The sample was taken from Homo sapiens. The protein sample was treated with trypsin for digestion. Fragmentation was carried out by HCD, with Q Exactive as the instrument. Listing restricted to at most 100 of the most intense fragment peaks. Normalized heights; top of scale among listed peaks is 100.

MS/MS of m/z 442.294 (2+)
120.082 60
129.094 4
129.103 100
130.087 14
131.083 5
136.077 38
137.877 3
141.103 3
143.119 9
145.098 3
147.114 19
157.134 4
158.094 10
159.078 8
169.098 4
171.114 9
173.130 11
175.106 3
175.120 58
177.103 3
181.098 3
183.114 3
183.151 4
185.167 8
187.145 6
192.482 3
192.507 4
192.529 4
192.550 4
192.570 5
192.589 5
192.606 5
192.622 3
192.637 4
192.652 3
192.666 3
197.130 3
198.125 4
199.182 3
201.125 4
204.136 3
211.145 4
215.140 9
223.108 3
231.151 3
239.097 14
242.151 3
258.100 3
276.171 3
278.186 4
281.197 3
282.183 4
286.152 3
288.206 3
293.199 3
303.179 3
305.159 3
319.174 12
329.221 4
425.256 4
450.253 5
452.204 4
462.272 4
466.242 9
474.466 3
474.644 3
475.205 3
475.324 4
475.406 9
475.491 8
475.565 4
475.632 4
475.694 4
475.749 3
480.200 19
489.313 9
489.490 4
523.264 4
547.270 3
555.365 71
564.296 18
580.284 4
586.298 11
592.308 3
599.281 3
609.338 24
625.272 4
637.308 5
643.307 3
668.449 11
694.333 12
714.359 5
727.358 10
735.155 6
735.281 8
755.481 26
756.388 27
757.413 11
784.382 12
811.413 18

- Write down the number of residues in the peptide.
  It has 8 residues.

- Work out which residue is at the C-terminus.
  Arginine (R)

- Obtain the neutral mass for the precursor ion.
  The m/z less the proton mass (1.00728), all multiplied by 2, is 882.573 Da.

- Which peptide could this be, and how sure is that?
  KSIPALVR (confidence 0.90)

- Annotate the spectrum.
  555.365 = y_5; 175.120 = y_1; 755.481 = y_7; 668.449 = y_6; 158.094 = y_1-NH3; 278.186 = y_5++; 329.221 = b_3; 198.125 = b_2-H2O